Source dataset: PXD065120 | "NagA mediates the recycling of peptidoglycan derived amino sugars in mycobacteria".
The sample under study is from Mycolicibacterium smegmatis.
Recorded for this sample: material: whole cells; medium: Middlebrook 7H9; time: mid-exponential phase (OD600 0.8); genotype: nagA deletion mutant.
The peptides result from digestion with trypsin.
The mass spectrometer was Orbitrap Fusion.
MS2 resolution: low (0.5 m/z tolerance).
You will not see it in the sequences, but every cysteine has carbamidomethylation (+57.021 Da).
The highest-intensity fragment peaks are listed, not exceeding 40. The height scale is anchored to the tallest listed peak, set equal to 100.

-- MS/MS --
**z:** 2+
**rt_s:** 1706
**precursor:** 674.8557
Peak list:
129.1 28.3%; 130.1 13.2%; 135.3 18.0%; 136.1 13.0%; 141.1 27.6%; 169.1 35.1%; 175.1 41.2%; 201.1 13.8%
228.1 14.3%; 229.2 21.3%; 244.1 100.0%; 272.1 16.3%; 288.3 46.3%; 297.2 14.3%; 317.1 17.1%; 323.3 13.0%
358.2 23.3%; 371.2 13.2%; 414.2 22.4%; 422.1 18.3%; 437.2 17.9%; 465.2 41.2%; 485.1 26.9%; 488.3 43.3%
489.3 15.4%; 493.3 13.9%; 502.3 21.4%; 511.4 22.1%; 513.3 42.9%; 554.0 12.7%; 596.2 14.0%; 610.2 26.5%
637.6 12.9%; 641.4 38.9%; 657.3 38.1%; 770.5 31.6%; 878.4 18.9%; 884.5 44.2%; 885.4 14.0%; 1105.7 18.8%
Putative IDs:
- VEVHPGVCVKPAG - 99%
Modified residues: only the fixed ones
Formula: C59H97N17O17S
Calculated mass: 1347.6969 Da
Error: -0.0 ppm
Cleavages seen: 5 of 12
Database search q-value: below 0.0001
Source protein: Ribonuclease Z (rnz, A0R0Z8)
Protein positions: 274-286
Precursor neutral mass: 1347.697 Da
Order taken from the database: V1-E2, P5-C8, V9-K10, P11-G13
Fragment assignments:
ion	m/z
y2-H2O+	129.1
a2+	201.1
b2+	229.2
y3+	244.1
a4+	437.2
b4+	465.2
y10++	511.4
b8+	878.4
y9+	884.5
y9+ 13C	885.4
b10+	1105.7